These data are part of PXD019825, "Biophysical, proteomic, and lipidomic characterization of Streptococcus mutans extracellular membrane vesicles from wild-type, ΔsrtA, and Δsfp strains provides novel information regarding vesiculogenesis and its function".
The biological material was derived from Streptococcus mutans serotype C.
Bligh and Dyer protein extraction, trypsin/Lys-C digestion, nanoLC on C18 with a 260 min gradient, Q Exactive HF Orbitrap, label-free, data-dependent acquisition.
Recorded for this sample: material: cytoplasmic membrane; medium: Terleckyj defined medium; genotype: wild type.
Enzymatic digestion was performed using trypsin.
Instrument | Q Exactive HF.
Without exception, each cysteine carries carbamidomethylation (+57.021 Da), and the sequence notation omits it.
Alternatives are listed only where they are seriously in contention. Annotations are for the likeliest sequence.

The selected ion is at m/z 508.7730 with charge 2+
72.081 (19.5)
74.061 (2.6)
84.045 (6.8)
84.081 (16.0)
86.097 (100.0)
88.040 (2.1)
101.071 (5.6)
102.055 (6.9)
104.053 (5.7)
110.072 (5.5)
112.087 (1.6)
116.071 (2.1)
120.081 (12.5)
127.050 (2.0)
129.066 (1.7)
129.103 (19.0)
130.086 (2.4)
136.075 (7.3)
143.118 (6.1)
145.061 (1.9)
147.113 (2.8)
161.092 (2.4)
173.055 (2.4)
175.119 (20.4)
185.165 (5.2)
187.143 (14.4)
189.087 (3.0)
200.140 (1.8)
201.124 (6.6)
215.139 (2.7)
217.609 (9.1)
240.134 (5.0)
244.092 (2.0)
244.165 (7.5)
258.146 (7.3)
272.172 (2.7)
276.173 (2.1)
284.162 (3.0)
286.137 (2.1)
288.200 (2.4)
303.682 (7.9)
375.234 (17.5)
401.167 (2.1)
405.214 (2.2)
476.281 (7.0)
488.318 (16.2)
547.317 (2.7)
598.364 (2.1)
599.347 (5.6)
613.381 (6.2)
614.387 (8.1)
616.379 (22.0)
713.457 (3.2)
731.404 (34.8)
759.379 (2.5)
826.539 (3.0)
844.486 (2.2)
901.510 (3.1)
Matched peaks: y_1 = 175.119; y_2 = 288.200; y_3 = 375.234; y_4 = 488.318; y_5 = 616.379; y_6 = 731.404; y_7 = 844.486; y_8 = 901.510; b_2 = 173.055; b_3 = 286.137; b_4 = 401.167; y_5-H2O = 598.364; y_5-NH3 = 599.347; a_1 = 88.040; a_2 = 145.061; a_3 = 258.146; LS internal = 201.124; DQ internal = 244.092; imm Q-NH3 = 84.045; imm L/I = 86.097; imm Q = 101.071; imm R-NH3 = 112.087
Best match: N(+0.98)GLDQLSLR, probability 0.99
PTMs: deamidation on N1
Cleavages seen: 8 of 8
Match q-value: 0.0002
Order not fixed by the main ion series: none